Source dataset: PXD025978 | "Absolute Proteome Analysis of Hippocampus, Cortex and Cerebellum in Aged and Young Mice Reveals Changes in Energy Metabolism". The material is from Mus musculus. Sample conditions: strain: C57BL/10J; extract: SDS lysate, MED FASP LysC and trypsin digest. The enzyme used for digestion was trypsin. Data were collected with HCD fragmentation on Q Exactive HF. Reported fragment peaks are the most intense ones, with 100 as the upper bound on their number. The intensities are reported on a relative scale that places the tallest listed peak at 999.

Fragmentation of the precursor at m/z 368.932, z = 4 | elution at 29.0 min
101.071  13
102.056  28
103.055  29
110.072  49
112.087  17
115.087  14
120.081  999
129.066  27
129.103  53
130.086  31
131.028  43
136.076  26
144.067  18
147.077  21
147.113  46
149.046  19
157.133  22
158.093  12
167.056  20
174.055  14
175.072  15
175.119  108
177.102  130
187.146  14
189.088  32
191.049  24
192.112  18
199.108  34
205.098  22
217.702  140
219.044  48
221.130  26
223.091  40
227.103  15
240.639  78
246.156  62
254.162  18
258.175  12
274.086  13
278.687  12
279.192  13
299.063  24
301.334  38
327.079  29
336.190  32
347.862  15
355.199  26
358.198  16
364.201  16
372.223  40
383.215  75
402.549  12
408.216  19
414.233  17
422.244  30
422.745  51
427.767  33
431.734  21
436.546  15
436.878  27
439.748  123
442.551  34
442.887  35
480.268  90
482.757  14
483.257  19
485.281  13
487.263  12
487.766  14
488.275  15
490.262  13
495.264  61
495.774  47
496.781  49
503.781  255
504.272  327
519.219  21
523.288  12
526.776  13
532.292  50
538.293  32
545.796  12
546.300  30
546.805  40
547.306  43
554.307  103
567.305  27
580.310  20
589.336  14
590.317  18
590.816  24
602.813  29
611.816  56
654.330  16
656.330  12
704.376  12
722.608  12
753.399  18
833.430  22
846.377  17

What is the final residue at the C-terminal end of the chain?
Arginine (R).

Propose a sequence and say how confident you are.
FCDTPRVSSPHAR, confident

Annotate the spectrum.
175.119: y1, 246.156: y2, 383.215: y3, 192.112: y3++, 480.268: y4, 240.639: y4++, 567.305: y5, 654.330: y6, 753.399: y7, 503.781: y9++, 336.190: y9+++, 554.307: y10++, 611.816: y11++, 408.216: y11+++, 442.551: y12+++, 158.093: y1-NH3, 495.264: y9-NH3++, 545.796: y10-NH3++, 602.813: y11-H2O++, 223.091: a2, 147.077: internal-SS-CO, 175.072: internal-SS, 191.049: internal-CD-CO, 199.108: internal-TP, 219.044: internal-CD, 254.162: internal-PR, 110.072: immonium H, 112.087: immonium R-NH3, 120.081: immonium F, 442.887: y12+++ iso1

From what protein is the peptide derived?
Chondroitin sulfate proteoglycan 5 (Cspg5, Q71M36), residues 490 to 502.

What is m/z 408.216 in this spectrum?
The peak at m/z 408.216 is assigned to y11+++, which represents the last 11 residues (DTPRVSSPHAR), charge 3+.

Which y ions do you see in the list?
y1, y2, y3, y4, y5, y6, y7, y9, y10, y11 and y12.